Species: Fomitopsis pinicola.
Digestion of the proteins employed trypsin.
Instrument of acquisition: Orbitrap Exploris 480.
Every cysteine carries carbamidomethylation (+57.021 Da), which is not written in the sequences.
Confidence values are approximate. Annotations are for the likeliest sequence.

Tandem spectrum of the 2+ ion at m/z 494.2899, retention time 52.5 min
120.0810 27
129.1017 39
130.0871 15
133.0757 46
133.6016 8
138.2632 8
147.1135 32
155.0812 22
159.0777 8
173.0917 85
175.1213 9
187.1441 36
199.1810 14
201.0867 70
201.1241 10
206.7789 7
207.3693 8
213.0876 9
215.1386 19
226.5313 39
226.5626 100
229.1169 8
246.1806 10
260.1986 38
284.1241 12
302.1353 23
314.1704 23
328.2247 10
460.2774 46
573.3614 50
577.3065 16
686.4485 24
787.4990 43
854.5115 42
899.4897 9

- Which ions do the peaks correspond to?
  147.1135 y1, 260.1986 y2, 460.2774 y4, 573.3614 y5, 686.4485 y6, 787.4990 y7, 201.0867 b2, 302.1353 b3, 129.1017 y1-18, 130.0871 y1-17, 284.1241 b3-18, 173.0917 a2, 187.1441 int. TL-28, 215.1386 int. TL, 314.1704 int. IAE, 328.2247 int. TLI

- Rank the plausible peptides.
  AETLIAELK - 99%

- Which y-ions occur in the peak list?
  y1, y2, y4, y5, y6 and y7.

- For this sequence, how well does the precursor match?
  Theoretical m/z = 494.2897, thus error = +0.4 ppm.

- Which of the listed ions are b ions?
  b2 and b3.

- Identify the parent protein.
  3-oxoacyl-[acyl-carrier-protein] reductase (DAEQUDRAFT_720991, A0A165TXY3, Daedalea quercina), residues 89 to 97 (other genes whose proteins hold it: 1).